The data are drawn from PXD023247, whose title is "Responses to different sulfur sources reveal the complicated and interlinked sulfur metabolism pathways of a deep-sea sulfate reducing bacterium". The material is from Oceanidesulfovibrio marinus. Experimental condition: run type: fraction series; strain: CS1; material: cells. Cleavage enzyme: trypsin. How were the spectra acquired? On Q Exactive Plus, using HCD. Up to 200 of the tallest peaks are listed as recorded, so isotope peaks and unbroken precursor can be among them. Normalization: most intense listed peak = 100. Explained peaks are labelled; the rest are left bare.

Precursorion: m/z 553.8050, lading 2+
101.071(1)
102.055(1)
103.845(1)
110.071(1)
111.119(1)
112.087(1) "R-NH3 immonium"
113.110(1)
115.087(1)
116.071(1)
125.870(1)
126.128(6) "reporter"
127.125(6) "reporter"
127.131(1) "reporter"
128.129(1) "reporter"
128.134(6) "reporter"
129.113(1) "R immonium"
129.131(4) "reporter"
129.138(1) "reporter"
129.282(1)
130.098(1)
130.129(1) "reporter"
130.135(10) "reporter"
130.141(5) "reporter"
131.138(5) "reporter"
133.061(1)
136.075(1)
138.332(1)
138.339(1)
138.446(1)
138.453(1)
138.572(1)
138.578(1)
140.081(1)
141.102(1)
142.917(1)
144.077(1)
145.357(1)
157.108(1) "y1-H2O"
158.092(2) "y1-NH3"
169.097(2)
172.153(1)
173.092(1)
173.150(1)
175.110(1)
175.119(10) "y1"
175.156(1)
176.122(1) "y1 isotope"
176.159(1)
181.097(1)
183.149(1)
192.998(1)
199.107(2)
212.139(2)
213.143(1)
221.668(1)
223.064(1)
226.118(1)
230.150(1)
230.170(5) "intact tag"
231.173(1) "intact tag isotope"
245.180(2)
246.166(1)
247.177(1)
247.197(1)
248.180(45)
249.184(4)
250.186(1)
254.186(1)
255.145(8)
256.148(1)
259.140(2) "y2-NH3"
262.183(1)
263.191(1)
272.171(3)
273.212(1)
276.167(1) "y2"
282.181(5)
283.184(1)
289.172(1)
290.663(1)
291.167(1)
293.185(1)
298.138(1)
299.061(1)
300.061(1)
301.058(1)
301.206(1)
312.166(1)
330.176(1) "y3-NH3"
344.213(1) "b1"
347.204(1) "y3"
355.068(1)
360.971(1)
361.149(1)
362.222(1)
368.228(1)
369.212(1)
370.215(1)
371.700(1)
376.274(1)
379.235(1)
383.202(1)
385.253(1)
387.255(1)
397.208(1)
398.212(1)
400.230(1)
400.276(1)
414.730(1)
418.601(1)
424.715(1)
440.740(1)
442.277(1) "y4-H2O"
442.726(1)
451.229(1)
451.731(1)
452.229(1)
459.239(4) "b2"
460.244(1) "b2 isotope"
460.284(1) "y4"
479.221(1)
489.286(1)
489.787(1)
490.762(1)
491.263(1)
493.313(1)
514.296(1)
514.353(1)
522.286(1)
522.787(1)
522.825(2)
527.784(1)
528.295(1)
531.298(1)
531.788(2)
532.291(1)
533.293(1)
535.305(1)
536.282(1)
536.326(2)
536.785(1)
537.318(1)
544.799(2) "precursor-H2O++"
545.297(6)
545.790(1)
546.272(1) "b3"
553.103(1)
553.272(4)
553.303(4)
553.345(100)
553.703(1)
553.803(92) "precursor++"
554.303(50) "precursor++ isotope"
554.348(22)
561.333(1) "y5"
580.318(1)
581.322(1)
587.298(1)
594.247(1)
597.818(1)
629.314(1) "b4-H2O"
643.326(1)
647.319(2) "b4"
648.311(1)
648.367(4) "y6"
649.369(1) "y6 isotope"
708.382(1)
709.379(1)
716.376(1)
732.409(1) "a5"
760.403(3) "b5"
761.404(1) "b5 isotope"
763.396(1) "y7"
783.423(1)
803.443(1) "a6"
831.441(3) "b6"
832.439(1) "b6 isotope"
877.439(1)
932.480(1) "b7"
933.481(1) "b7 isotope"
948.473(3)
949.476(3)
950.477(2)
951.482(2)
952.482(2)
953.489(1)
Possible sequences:
#1 [TMT6plex]-NDSTLATR - confident, 99%
Mods: a TMT 6/10/11-plex tag on the N-terminus
Elemental formula: C42[13C]4H80N13[15N]O17
Calculated monoisotopic mass: 1105.5930 Da
Matched intensity: 46%
Cleavages seen: 7 of 7
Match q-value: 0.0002
Residues whose order the peaks leave open: none